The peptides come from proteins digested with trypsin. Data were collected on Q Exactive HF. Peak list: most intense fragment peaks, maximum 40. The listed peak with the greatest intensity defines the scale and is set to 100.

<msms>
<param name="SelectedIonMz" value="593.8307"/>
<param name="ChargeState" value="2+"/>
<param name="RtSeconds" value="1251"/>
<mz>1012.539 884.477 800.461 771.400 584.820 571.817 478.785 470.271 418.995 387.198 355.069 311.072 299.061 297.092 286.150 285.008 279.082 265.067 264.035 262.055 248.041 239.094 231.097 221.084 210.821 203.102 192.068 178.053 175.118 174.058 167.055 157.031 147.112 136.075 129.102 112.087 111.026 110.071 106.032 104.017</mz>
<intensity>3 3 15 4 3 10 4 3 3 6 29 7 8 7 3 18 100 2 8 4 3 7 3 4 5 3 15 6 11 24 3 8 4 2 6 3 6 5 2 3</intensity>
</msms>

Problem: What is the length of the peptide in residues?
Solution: Residue count: 10.

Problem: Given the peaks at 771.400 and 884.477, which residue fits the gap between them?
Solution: The observed gap, 113.077, agrees with the residue mass of leucine or isoleucine (L/I), 113.084.

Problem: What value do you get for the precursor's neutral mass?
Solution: A neutral mass of 1185.647 Da follows from (m/z − 1.00728) × 2.

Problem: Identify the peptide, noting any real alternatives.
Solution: TERPSSIIQR - 0.99

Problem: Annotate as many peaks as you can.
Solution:
112.087  imm. R-NH3
175.118  y1
203.102  a2
231.097  b2
387.198  b3
470.271  y8-NH3^2
478.785  y8^2
584.820  prec-H2O^2
771.400  b7
800.461  y7
884.477  b8
1012.539  b9

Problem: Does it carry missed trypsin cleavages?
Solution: None.

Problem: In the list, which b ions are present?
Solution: b2, b3, b7, b8 and b9.

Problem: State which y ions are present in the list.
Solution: y1, y7 and y8.

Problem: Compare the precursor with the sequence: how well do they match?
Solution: The theoretical value, m/z 593.8306, yields a relative error of +0.2 ppm.